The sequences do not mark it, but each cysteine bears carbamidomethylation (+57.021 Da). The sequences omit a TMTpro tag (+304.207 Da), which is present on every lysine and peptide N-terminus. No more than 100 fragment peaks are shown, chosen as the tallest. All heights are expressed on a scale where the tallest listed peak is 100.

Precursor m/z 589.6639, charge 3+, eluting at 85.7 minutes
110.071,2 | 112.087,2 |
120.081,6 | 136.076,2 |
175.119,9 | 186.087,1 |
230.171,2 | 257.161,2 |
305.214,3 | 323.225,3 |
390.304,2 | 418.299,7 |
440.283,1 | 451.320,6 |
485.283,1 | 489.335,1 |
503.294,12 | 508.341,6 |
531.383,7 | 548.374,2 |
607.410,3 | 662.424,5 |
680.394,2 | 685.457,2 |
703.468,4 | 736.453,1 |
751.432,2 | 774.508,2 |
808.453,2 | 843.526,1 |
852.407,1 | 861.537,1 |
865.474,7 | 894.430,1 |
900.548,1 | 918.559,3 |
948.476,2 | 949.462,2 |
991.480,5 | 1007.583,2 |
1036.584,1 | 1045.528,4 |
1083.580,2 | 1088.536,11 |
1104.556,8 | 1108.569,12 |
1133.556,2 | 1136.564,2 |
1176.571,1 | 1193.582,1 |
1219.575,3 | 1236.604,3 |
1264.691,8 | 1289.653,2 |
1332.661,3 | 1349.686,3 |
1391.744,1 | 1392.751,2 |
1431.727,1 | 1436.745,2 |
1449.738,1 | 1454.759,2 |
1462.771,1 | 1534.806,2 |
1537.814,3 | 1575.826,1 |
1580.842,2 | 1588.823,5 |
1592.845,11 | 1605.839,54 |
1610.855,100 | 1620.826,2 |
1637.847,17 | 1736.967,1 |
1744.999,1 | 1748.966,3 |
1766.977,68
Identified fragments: y1 = 175.119, y4 = 503.294, y11 = 1236.604, y12 = 1349.686, b1 = 418.299, b2 = 531.383, b3 = 662.424, b9 = 1264.691, b10 = 1392.751, y4-H2O = 485.283, y8-NH3 = 894.430, y9-NH3 = 991.480, y10-NH3 = 1088.536, y11-NH3 = 1219.575, y12-NH3 = 1332.661, b12-NH3 = 1575.826, a1 = 390.304, p = 1766.977, imm(R-NH3) = 112.087, tag ion = 305.214
Proposed peptides:
1) IIMPPSALDQLSR + a sodium ion in place of a proton (+21.982 Da) (site open) (90%)
Protein: Ubiquitin recognition factor in ER-associated degradation protein 1 (Ufd1, Q9ES53); Location: 46-58; Taxon: Rattus norvegicus; Neutral mass: 1765.970 Da

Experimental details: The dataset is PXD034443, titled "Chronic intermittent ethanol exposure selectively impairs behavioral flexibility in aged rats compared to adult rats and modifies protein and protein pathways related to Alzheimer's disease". The sample under study is from Rattus norvegicus. Recorded for this sample: material: hippocampus; time: young adult (8 weeks old at start); tmt mix: ethanol gavage and water gavage rats; fraction: 14. Proteins were digested with trypsin. Data were collected on Q Exactive HF.